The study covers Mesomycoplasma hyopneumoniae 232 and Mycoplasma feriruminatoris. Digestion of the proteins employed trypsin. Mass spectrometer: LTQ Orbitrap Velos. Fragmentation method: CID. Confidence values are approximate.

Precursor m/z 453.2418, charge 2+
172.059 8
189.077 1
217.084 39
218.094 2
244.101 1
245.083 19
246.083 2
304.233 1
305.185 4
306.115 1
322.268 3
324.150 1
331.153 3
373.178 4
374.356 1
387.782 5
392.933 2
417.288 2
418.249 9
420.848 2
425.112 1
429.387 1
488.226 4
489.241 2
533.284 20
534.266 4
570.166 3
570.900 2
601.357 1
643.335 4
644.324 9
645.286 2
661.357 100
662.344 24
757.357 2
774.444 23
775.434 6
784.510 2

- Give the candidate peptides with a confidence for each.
  - MLQDLGTK | very high, 99%

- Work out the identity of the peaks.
  305.19 y3
488.23 b4
533.28 y5
643.34 y6-H2O
644.32 y6-NH3
661.36 y6
774.44 y7
775.43 y7 M+1